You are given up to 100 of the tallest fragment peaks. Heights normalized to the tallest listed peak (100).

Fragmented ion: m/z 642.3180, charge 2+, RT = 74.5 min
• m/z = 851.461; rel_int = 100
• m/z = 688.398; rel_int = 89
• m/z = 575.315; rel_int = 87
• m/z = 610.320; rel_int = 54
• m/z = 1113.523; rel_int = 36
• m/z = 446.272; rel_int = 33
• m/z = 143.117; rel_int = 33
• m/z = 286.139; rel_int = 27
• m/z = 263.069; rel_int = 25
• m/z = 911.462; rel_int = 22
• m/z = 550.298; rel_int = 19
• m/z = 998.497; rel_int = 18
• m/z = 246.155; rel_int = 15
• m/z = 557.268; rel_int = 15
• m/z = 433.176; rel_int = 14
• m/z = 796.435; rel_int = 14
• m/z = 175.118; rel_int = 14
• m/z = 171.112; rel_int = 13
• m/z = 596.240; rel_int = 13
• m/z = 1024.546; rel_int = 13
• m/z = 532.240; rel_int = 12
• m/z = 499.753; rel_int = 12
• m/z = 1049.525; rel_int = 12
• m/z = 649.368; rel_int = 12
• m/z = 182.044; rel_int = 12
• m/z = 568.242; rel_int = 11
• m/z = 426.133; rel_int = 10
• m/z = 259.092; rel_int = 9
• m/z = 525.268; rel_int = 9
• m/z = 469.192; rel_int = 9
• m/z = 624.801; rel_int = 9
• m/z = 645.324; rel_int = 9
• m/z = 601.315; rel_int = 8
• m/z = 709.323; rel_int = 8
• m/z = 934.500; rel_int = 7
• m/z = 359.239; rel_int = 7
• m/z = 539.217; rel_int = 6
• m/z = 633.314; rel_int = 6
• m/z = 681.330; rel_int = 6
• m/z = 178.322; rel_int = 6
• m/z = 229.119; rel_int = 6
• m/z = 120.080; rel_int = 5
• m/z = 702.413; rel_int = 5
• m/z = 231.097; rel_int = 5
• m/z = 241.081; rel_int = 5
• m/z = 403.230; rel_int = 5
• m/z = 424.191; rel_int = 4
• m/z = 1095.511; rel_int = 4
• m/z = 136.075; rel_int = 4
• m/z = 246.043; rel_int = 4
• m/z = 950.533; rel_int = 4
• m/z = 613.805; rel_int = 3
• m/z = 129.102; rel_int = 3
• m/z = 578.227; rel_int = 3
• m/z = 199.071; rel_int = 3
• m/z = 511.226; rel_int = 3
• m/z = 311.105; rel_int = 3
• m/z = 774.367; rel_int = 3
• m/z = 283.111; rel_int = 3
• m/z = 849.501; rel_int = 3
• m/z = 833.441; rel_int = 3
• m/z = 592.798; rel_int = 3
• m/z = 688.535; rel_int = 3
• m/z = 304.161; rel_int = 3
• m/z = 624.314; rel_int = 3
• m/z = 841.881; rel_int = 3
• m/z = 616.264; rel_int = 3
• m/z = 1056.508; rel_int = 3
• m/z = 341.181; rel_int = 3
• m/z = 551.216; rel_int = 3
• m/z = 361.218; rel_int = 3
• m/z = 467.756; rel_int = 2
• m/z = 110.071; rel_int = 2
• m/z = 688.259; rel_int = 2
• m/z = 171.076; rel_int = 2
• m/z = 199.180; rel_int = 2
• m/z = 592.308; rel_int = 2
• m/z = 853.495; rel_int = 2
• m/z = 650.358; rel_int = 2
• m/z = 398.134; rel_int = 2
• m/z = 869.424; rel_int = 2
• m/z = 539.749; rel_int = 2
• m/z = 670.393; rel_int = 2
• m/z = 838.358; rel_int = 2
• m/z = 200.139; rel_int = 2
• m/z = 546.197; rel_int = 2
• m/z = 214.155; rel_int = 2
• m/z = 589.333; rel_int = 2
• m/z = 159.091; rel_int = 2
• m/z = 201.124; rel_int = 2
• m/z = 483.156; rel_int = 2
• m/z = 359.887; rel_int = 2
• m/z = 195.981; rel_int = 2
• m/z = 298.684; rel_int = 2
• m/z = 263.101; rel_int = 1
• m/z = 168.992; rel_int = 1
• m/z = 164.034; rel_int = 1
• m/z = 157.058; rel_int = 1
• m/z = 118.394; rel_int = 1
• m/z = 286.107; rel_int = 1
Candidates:
  GLDM(+15.99)YIESLAR (99%)
Mods: oxidation on M4 | Molecular formula: C55H90N14O19S | Monoisotopic mass: 1282.6227 Da | Precursor error: -1.0 ppm | Bond coverage: 10 of 10 | Observed mass: 1282.621 Da
Assigned peaks: 136.08 is Y immonium | 143.12 is a2 | 171.11 is b2 | 175.12 is y1 | 201.12 is int(SL) | 229.12 is int(LD) | 246.16 is y2 | 263.07 is int(DM(+15.99)) | 283.11 is int(M(+15.99)Y-28) | 286.14 is b3 | 311.11 is int(M(+15.99)Y) | 359.24 is y3 | 424.19 is int(M(+15.99)YI) | 426.13 is int(DM(+15.99)Y) | 433.18 is b4 | 446.27 is y4 | 467.76 is y8-64(2+) | 499.75 is y8(2+) | 525.27 is y9-64(2+) | 532.24 is b5-64 | 539.22 is int(LDM(+15.99)Y) | 557.27 is y9(2+) | 568.24 is a5 | 575.32 is y5 | 578.23 is b5-18 | 596.24 is b5 | 610.32 is parent-64(2+) | 613.81 is y10(2+) | 633.31 is parent-18(2+) | 645.32 is b6-64 | 670.39 is y6-18 | 681.33 is a6 | 688.40 is y6 | 709.32 is b6 | 774.37 is b7-64 | 838.36 is b7 | 851.46 is y7 | 934.50 is y8-64 | 998.50 is y8 | 1049.53 is y9-64 | 1095.51 is y9-18 | 1113.52 is y9

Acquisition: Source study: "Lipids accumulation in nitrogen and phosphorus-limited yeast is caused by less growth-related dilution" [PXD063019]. Organisms in this study: Yarrowia lipolytica and Rhodotorula toruloides. Sample conditions: strain: IFO0880; material: cells; method: label-free data-dependent acquisition, Orbitrap Fusion Lumos. Protein digestion was performed with trypsin. Fragmentation technique: HCD.